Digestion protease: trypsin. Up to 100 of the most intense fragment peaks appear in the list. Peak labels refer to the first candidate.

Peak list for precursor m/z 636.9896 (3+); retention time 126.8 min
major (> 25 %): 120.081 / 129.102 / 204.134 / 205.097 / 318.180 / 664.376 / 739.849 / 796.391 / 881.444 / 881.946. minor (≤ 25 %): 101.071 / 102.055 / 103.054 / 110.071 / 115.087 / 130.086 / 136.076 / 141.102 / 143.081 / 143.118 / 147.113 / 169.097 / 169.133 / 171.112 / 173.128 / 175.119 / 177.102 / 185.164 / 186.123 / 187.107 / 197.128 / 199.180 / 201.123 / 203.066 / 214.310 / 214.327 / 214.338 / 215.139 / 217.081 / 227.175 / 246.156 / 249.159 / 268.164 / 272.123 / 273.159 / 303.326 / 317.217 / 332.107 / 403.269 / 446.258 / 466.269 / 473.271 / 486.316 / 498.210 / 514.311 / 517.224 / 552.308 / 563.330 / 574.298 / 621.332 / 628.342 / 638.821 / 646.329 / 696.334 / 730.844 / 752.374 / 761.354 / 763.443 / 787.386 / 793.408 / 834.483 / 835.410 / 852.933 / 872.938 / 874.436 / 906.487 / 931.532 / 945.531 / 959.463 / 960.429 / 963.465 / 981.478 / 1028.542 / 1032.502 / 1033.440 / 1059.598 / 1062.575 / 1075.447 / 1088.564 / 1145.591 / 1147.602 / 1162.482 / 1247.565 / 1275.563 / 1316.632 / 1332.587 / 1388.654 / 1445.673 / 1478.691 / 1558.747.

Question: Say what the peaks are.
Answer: [(147.113, "y1 +K"), (204.134, "y2 +G"), (317.217, "y3 +I"), (446.258, "y4 +E"), (945.531, "y8"), (473.271, "y8++"), (1147.602, "y10 +SD"), (574.298, "y10++"), (638.821, "y11++ +E"), (696.334, "y12++ +D"), (1478.691, "y13 +S"), (739.849, "y13++"), (796.391, "y14++ +L"), (852.933, "y15++ +L"), (881.444, "y16++ +G"), (205.097, "b2 +FG"), (318.180, "b3 +L"), (129.102, "y1-H2O"), (130.086, "y1-NH3"), (186.123, "y2-H2O"), (187.107, "y2-NH3"), (730.844, "y13-H2O++"), (787.386, "y14-H2O++"), (1445.673, "b13-H2O"), (177.102, "a2"), (143.118, "int. GL-CO"), (171.112, "int. GL"), (173.128, "int. LS-CO"), (197.128, "int. TL-H2O"), (199.180, "int. LL-CO"), (201.123, "int. LS"), (203.066, "int. SD"), (215.139, "int. TL"), (217.081, "int. ES"), (227.175, "int. LL"), (332.107, "int. SDE"), (102.055, "imm E"), (120.081, "imm F"), (881.946, "y16++ isotope")]

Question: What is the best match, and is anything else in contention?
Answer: FGLLSDESDRTLEEIGK
Confidence in the match: high, 99%

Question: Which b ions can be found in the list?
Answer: b2 and b3.

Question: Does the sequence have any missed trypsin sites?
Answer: Yes, 1: after R10.